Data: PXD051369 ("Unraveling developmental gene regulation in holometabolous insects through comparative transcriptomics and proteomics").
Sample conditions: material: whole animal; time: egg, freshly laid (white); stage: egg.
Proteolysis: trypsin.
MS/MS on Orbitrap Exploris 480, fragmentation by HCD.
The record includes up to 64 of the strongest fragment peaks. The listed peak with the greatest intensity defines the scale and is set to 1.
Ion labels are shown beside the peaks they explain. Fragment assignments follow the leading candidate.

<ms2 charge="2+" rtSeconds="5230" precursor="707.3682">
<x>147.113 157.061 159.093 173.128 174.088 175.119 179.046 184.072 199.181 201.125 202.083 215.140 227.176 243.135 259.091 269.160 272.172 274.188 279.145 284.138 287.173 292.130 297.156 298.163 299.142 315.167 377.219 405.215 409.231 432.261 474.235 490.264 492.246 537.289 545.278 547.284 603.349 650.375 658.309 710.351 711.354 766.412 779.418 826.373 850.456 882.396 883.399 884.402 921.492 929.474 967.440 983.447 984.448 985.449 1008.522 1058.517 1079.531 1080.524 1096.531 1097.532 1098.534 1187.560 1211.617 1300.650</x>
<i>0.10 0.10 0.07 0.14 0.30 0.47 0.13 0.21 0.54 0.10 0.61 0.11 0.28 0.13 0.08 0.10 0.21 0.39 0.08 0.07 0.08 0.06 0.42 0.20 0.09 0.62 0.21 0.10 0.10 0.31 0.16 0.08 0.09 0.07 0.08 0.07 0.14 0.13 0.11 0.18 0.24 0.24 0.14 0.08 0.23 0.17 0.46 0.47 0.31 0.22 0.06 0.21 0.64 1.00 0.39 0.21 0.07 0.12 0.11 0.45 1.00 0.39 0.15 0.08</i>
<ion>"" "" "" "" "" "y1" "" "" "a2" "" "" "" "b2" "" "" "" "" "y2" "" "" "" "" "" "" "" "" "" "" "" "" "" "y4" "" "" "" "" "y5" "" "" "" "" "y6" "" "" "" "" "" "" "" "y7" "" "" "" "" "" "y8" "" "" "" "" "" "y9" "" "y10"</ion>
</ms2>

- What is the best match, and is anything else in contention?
  1) ILEEYYLTDVR [0.99]

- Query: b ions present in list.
  b2.

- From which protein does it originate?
  Serpin-10 (100272175, C0J8G0), residues 138 to 148.